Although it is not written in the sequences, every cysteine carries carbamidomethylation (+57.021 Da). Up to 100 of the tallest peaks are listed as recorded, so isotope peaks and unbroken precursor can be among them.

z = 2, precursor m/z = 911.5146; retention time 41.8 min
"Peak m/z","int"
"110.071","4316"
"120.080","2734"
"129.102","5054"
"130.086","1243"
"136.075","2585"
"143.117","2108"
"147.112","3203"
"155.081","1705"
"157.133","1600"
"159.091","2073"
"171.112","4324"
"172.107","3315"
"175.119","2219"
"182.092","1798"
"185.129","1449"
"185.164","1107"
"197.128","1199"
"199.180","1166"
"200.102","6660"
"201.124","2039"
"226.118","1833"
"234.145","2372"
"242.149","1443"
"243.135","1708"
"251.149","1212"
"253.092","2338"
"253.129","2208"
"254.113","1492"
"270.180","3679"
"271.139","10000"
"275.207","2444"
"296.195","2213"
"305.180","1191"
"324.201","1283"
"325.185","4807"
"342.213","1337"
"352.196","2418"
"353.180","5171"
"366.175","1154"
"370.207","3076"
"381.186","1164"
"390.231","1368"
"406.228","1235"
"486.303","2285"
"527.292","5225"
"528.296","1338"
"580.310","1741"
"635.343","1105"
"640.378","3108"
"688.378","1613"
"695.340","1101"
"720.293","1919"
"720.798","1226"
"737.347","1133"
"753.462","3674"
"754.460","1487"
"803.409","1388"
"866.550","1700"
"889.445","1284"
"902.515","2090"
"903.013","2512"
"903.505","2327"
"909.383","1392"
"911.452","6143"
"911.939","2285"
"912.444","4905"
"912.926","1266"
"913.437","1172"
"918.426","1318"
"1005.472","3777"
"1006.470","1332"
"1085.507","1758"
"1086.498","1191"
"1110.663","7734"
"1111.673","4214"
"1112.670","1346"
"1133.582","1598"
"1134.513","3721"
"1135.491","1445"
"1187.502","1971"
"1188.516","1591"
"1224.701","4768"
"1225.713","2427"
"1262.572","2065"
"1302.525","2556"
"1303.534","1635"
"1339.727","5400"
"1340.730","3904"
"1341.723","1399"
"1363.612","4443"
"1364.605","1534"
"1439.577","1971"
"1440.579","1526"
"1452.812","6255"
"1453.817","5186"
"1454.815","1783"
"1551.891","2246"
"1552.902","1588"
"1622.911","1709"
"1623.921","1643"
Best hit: QAAVLDNPFILLHDKK
Match confidence: 0.99
Mods: none
Molecular formula: C84H136N22O23
Theoretical neutral mass: 1821.0149 Da
Backbone bonds with an ion: 13 of 15
Order not fixed by the main ion series: Q1-A2, P8-F9
Fragment ions: [(110.07, "imm H"), (120.08, "imm F"), (129.10, "y1-H2O"), (130.09, "y1-NH3"), (143.12, "int AV-CO"), (147.11, "y1"), (171.11, "int AV"), (172.11, "a2"), (182.09, "b2-H2O"), (200.10, "b2"), (242.15, "int AAV"), (251.15, "int LH"), (253.09, "int HD"), (253.13, "b3-H2O"), (254.11, "b3-NH3"), (271.14, "b3"), (275.21, "y2"), (342.21, "a4"), (352.20, "b4-H2O"), (353.18, "b4-NH3"), (366.18, "int LHD"), (370.21, "b4"), (381.19, "int HDK"), (390.23, "y3"), (527.29, "y4"), (528.30, "y4 isotope"), (580.31, "b6-H2O"), (640.38, "y5"), (695.34, "b7-NH3"), (753.46, "y6"), (754.46, "y6 isotope"), (866.55, "y7"), (902.52, "prec-H2O²⁺"), (903.01, "prec-H2O²⁺ isotope"), (1110.66, "y9"), (1111.67, "y9 isotope"), (1112.67, "y9 2nd isotope"), (1224.70, "y10"), (1225.71, "y10 isotope"), (1339.73, "y11"), (1340.73, "y11 isotope"), (1341.72, "y11 2nd isotope"), (1452.81, "y12"), (1453.82, "y12 isotope"), (1454.82, "y12 2nd isotope"), (1551.89, "y13"), (1552.90, "y13 isotope"), (1622.91, "y14"), (1623.92, "y14 isotope")]

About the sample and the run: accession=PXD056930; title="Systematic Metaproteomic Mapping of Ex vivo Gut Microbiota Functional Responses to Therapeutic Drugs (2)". Ex vivo fecal microbiota cultured with drugs; proteins trypsin-digested; label-free nanoLC-MS/MS on C18 tip column, 1 h gradient, Orbitrap Exploris 480, DDA top-15 HCD. The digesting enzyme was trypsin. Measured on Orbitrap Exploris 480 (HCD).